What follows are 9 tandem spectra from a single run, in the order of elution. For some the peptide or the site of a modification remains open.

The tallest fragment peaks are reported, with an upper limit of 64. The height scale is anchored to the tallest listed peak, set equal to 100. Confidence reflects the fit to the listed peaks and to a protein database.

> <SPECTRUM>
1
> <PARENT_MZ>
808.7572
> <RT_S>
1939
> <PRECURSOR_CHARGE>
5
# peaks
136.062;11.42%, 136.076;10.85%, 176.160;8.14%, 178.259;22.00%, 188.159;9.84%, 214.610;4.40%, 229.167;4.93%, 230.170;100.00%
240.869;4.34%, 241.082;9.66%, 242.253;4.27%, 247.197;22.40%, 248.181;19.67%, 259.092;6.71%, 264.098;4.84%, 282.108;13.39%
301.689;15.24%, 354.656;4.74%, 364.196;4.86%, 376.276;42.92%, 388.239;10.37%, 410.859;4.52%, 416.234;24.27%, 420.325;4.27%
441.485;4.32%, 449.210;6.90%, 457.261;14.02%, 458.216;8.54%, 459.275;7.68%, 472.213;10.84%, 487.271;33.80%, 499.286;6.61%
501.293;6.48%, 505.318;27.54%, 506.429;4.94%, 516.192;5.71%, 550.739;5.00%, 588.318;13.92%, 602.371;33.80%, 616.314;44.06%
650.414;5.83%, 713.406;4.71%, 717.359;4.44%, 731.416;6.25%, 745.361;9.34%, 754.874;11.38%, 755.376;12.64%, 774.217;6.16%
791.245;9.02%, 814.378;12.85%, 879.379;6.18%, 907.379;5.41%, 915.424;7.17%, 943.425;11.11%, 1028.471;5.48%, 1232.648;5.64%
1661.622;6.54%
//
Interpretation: [TMT6plex]-GEAEQ[Deamidated]S[Phospho]EEEADEEDK[TMT6plex]AEDAREEEYEPEK[TMT6plex] picked at isotope +1 (fairly high)
PTMs: a TMT 6/10/11-plex tag on the N-terminus, deamidation on Q5, phosphorylation on S6, a TMT 6/10/11-plex tag on K15 and a TMT 6/10/11-plex tag on K28; Theoretical neutral mass: 4037.7519 Da; Observed mass: 4038.750 Da (M+1 peak); Residues whose order the peaks leave open: G1-E2, S6-D18, A19-Y24
Fragment matches:
Y immonium	136.08
whole tag	230.17
internal EQ[Deamidated]-H2O	241.08
internal EQ[Deamidated]	259.09
y3^2	301.69
y1	376.28
a2	388.24
b2	416.23
a3	459.28
internal EDAR	472.21
b3	487.27
y2	505.32
a4	588.32
y3	602.37
b4	616.31
y4-H2O	713.41
a5	717.36
y4	731.42
b5	745.36
y10^2	754.87
y10^2 M+1	755.38
b6-H3PO4	814.38
b7-H3PO4	943.43

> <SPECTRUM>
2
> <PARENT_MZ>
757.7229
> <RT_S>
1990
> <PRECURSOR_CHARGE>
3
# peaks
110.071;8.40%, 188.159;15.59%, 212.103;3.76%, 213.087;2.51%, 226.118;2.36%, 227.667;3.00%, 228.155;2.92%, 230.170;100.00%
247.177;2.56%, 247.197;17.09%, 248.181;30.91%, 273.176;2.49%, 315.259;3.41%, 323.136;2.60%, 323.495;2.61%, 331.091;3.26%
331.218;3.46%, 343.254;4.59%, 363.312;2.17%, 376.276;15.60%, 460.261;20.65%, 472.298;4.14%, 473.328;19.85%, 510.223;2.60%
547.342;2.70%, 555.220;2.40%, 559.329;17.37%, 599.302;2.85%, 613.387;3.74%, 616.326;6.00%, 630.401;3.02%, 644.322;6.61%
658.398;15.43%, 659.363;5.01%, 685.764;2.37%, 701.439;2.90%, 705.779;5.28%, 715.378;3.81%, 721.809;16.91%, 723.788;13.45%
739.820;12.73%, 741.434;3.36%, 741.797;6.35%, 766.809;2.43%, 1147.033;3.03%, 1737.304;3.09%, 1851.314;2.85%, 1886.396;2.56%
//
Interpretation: [TMT6plex]-TEVVM[Oxidation]NSQQTPVGT[Phospho]PK[TMT6plex] picked at isotope +1 (low) or [TMT6plex]-TEVVM[Oxidation]NSQQT[Phospho]PVGTPK[TMT6plex] picked at isotope +1 (very low) or [TMT6plex]-TEVVM[Oxidation]NS[Phospho]QQTPVGTPK[TMT6plex] picked at isotope +1 (very low)
The site of the modification is ambiguous.
Observed mass: 2270.147 Da (M+1 peak)
Fragment matches (top candidate):
whole tag	230.17
b1	331.22
y1	376.28
b2	460.26
y2	473.33
b3	559.33
y4-H3PO4	613.39
a4	630.40
b4	658.40
b5-CH4SO	741.43

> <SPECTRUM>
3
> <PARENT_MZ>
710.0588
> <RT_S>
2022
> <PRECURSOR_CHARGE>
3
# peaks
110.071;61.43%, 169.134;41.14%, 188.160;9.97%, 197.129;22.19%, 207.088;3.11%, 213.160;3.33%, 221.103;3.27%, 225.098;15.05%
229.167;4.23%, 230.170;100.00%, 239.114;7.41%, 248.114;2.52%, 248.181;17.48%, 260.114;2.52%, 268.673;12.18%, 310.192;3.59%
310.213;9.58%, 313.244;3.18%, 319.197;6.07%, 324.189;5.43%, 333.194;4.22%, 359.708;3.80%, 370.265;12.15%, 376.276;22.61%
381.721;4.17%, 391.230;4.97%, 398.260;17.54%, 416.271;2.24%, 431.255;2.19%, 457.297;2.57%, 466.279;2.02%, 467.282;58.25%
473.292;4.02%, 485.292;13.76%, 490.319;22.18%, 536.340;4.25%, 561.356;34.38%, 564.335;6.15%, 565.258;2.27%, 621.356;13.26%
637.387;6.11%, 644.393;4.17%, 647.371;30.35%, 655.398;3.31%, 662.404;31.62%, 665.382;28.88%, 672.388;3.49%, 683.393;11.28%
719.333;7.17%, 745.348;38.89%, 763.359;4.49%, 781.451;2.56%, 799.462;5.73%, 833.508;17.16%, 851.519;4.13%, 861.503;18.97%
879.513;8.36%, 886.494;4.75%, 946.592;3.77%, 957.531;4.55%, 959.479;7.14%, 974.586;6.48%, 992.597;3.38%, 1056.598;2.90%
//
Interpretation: [TMT6plex]-PAS[Phospho]PTPVIVASHTANK[TMT6plex] (high)
PTMs: a TMT 6/10/11-plex tag on the N-terminus, phosphorylation on S3 and a TMT 6/10/11-plex tag on K16; Theoretical neutral mass: 2127.1495 Da; Observed mass: 2127.155 Da; Residues whose order the peaks leave open: P1-A2, P4-T5, P6-V7
Fragment matches:
H immonium	110.07
internal PV-CO	169.13
internal PV	197.13
internal SH-H2O	207.09
internal VI	213.16
internal HT-H2O	221.10
internal SH	225.10
whole tag	230.17
internal HT	239.11
internal PVI	310.21
a2	370.27
y1	376.28
y5-H2O^2	391.23
b2	398.26
b3-H3PO4	467.28
y2-NH3	473.29
y2	490.32
y3	561.36
b4-H3PO4	564.34
b3	565.26
y4-H2O	644.39
y4	662.40
b5-H3PO4	665.38
b5-H2O	745.35
b5	763.36
y5-H2O	781.45
y5	799.46
b7-H3PO4	861.50
y6	886.49
y7	957.53
b7	959.48
b8-H3PO4	974.59
y8	1056.60

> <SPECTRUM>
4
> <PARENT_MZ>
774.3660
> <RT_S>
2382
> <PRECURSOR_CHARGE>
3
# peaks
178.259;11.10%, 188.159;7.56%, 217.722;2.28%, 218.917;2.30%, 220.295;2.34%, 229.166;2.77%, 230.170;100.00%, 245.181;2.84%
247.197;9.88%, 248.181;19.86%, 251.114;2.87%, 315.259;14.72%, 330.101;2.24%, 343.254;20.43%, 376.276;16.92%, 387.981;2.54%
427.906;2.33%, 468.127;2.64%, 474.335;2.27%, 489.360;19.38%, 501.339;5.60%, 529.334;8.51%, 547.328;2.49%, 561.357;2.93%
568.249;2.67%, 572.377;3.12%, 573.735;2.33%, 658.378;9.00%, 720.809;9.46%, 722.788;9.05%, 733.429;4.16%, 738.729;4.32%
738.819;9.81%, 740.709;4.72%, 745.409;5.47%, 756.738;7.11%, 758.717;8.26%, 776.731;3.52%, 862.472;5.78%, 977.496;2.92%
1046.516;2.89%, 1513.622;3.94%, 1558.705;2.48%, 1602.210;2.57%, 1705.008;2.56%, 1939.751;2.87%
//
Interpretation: [TMT6plex]-LWESM[Oxidation]ERS[Phospho]DEEN[Deamidated]LK[TMT6plex] (low)
Observed mass: 2320.076 Da
Fragment matches:
whole tag	230.17
y2^2	245.18
a1	315.26
b1	343.25
y1	376.28
y2	489.36
a2	501.34
b2	529.33
b3	658.38
y4	733.43
b4	745.41
y5	862.47
y6	977.50
y7-H3PO4	1046.52

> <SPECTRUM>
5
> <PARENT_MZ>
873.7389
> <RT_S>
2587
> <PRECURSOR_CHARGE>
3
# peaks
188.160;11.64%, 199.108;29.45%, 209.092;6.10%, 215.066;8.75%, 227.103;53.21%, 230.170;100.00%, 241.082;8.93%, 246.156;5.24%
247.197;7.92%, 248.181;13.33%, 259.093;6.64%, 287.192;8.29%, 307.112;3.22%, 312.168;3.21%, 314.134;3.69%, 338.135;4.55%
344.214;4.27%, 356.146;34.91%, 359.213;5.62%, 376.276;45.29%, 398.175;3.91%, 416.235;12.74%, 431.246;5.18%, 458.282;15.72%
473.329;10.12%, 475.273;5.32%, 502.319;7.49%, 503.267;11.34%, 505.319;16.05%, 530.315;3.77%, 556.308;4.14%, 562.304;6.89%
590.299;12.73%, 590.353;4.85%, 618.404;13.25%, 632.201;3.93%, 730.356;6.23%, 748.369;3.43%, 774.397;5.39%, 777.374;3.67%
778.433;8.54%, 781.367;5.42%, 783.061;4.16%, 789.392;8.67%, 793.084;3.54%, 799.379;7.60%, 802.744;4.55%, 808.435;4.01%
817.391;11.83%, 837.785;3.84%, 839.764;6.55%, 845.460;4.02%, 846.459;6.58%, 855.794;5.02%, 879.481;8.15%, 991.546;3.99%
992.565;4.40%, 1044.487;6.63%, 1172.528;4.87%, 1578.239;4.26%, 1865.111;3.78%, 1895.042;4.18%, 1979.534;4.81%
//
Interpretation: [TMT6plex]-GESSASS[Phospho]PEEPEEITC[Carbamidomethyl]LEK[TMT6plex] picked at isotope +2 (fairly high)
PTMs: a TMT 6/10/11-plex tag on the N-terminus, phosphorylation on S7, carbamidomethylation on C16 and a TMT 6/10/11-plex tag on K19; Theoretical neutral mass: 2616.1920 Da; Observed mass: 2618.195 Da (M+2 peak); Residues whose order the peaks leave open: A5-S6, S7-E13
Fragment matches:
whole tag	230.17
b1	287.19
internal PEE-H2O	338.14
internal PEE	356.15
y1	376.28
b2	416.24
a3	475.27
b3	503.27
y2	505.32
a4	562.30
b4	590.30
y3	618.40
b6-H2O	730.36
b6	748.37
y4	778.43
b7-H3PO4	817.39
y5	879.48
y6	992.57
b10-H3PO4	1172.53

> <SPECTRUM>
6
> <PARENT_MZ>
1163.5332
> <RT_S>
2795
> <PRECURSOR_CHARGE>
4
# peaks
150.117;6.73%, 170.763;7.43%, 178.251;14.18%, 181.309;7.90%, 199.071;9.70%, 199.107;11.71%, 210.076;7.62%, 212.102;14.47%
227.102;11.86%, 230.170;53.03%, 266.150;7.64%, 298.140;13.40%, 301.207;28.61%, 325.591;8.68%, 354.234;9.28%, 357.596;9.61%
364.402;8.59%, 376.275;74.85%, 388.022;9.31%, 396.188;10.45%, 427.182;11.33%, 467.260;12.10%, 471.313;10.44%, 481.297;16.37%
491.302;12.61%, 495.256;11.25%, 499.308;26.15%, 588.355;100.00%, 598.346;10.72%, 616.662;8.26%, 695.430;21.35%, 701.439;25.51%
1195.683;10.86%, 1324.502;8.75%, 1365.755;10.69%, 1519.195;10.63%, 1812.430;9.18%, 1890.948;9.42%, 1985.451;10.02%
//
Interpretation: [TMT6plex]-APTPVSASSEVS[Phospho]PESQEDSETPAEEDSGSEQPPNSVLPDK[TMT6plex] picked at isotope +2 (very low) or [TMT6plex]-APTPVSASSEVSPESQEDSET[Phospho]PAEEDSGSEQPPNSVLPDK[TMT6plex] picked at isotope +2 (very low) or [TMT6plex]-APTPVS[Phospho]ASSEVSPESQEDSETPAEEDSGSEQPPNSVLPDK[TMT6plex] picked at isotope +2 (very low)
The site of the modification is ambiguous.
Observed mass: 4650.104 Da (M+2 peak)
Fragment matches (top candidate):
internal PT	199.11
internal PN	212.10
internal PE	227.10
whole tag	230.17
internal PAE	298.14
b1	301.21
y1	376.28
internal PPNS	396.19
internal PAEE	427.18
a3	471.31
b3-H2O	481.30
y2	491.30
internal PPNSV	495.26
b3	499.31
y3	588.36
y9^2	598.35
b5	695.43
y4	701.44
y9	1195.68

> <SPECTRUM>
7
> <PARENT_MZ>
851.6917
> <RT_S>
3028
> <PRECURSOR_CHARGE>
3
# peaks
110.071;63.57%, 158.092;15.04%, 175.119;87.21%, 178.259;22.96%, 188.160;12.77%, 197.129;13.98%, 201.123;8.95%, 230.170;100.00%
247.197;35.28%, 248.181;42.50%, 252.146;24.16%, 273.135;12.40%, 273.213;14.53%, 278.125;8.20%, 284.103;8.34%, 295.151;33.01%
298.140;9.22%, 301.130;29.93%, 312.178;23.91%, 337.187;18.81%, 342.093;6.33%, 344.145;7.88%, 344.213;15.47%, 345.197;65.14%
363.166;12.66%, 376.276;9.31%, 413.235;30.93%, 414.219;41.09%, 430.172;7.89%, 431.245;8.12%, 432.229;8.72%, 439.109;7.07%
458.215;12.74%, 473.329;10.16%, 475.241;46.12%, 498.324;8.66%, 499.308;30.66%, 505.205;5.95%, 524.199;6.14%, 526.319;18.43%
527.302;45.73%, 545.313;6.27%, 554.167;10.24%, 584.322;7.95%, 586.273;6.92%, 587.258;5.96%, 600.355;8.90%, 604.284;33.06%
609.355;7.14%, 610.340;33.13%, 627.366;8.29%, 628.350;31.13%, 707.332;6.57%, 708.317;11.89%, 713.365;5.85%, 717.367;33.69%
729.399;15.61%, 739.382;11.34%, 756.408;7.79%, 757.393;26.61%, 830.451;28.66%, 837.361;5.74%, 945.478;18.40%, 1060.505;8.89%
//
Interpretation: [TMT6plex]-N[Deamidated]SIT[Phospho]EIS[Phospho]DNEDDLLEYHR (fairly high)
PTMs: a TMT 6/10/11-plex tag on the N-terminus, deamidation on N1, phosphorylation on T4 and phosphorylation on S7; Theoretical neutral mass: 2552.0560 Da; Observed mass: 2552.053 Da; Residues whose order the peaks leave open: T4-E10
Fragment matches:
H immonium	110.07
y1-NH3	158.09
y1	175.12
internal SI	201.12
whole tag	230.17
internal YH-CO	273.14
y2-NH3	295.15
internal YH	301.13
y2	312.18
internal DDL	344.15
b1	345.20
b2-H2O	414.22
internal EYH	430.17
b2	432.23
y3-NH3	458.22
y3	475.24
b3-H2O	527.30
b3	545.31
y4-H2O	586.27
y4-NH3	587.26
y4	604.28
b4-H3PO4	628.35
b4-H2O	708.32
y5	717.37
b5-H3PO4	757.39
y6	830.45
b5-H2O	837.36
y7	945.48
y8	1060.51

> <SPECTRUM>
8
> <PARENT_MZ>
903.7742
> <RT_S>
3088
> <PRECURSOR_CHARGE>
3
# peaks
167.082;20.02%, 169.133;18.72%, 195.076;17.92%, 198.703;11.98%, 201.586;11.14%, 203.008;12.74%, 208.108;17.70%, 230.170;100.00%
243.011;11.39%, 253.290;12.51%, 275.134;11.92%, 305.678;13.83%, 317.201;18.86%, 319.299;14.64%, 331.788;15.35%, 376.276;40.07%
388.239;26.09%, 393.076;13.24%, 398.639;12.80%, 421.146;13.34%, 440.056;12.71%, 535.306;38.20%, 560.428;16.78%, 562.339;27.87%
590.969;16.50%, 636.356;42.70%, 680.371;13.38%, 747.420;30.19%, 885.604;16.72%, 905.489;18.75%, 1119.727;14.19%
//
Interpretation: [TMT6plex]-SAFTPATATGSS[Phospho]PS[Phospho]PVLGQGEK[TMT6plex] picked at isotope +1 (very low) or [TMT6plex]-SAFTPATATGS[Phospho]S[Phospho]PSPVLGQGEK[TMT6plex] picked at isotope +1 (very low) or [TMT6plex]-SAFTPATAT[Phospho]GSS[Phospho]PSPVLGQGEK[TMT6plex] picked at isotope +1 (very low) or [TMT6plex]-SAFTPATATGS[Phospho]SPS[Phospho]PVLGQGEK[TMT6plex] picked at isotope +1 (very low)
The site of the modification is ambiguous.
Observed mass: 2708.301 Da (M+1 peak)
Fragment matches (top candidate):
whole tag	230.17
b1	317.20
y1	376.28
b2	388.24
b3	535.31
y3	562.34
b4	636.36
y5	747.42
b7	905.49

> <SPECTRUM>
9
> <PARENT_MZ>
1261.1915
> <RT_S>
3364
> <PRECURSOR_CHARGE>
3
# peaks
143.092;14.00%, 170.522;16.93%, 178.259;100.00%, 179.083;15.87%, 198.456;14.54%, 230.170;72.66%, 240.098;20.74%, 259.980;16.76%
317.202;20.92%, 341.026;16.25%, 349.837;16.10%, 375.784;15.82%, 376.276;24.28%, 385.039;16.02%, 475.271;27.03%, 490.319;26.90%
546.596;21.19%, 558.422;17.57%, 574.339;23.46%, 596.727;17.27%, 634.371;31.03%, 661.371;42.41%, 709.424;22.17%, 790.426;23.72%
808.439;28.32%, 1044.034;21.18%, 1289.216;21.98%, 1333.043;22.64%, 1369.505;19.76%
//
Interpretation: [TMT6plex]-STGVSFWT[Phospho]QDSDENEQEQQS[Phospho]DTEEGSNK[TMT6plex] picked at isotope +1 (very low) or [TMT6plex]-STGVSFWT[Phospho]QDSDENEQEQQSDT[Phospho]EEGSNK[TMT6plex] picked at isotope +1 (very low) or [TMT6plex]-STGVSFWTQDS[Phospho]DENEQEQQS[Phospho]DTEEGSNK[TMT6plex] picked at isotope +1 (very low) or [TMT6plex]-STGVSFWTQDS[Phospho]DENEQEQQSDT[Phospho]EEGSNK[TMT6plex] picked at isotope +1 (very low)
The site of the modification is ambiguous.
Observed mass: 3780.553 Da (M+1 peak)
Fragment matches (top candidate):
whole tag	230.17
b1	317.20
y1	376.28
b3	475.27
y2	490.32
b4	574.34
y4	634.37
b5	661.37
b6-H2O	790.43
b6	808.44

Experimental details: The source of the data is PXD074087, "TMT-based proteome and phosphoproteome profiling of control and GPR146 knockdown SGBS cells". The analysed material came from Homo sapiens. The study asks how the orphan receptor GPR146 shapes protein abundance and phosphorylation signalling in human SGBS preadipocytes. Control and GPR146 knockdown cells (three replicates each) were multiplexed with TMT6plex and analysed as total proteome input and as TiO2-enriched phosphopeptides, each fractionated by high-pH reversed phase. The sample: strain: SGBS; material: preadipocyte cells; extract: TiO2-enriched phosphopeptides; multiplexed conditions: control and GPR146 knockdown, 3 replicates each. Enzyme: trypsin. Which instrument and fragmentation? Orbitrap Fusion Lumos and HCD.